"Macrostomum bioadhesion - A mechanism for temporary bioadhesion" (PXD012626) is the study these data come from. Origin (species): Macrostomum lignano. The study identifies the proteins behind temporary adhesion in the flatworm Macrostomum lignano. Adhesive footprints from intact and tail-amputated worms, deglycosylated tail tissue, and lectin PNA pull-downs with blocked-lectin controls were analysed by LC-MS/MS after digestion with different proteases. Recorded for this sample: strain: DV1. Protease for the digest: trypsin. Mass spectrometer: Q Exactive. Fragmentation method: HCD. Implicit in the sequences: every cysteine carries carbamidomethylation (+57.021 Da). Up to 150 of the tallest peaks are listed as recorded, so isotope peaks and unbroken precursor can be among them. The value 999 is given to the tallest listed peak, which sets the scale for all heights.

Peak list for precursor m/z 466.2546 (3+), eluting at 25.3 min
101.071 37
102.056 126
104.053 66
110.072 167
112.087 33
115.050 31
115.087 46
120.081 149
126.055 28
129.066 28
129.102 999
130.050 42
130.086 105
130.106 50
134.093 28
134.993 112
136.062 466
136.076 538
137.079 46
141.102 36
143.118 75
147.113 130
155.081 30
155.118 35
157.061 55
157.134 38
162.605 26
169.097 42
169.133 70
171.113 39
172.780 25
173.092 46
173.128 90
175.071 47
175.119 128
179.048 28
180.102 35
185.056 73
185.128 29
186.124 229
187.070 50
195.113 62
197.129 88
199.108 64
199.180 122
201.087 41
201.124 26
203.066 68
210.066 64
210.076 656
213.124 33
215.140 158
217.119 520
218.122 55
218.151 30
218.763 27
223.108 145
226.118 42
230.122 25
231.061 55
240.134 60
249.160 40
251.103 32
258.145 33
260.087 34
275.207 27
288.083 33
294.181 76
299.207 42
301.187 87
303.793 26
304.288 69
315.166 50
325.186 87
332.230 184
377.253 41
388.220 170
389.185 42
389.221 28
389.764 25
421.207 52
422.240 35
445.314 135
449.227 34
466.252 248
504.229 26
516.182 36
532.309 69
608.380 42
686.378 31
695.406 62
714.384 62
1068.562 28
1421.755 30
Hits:
- MKEIAESYLGKK 99%
Modified residues: none
Calculated monoisotopic mass: 1395.7432 Da
Explained intensity: 32%
Backbone bonds with an ion: 7 of 11
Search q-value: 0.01
Residues whose order the peaks leave open: M1-E3, I4-E6
Fragment assignments: imm E = 102.056 | imm M = 104.053 | y1-H2O = 129.102 | y1-NH3 = 130.086 | y1-H2O iso1 = 130.106 | imm Y = 136.076 | imm Y iso1 = 137.079 | y1 = 147.113 | y2 = 275.207 | y3 = 332.230 | b3 = 389.185 | y4 = 445.314 | p³⁺ = 466.252 | y5 = 608.380 | y6 = 695.406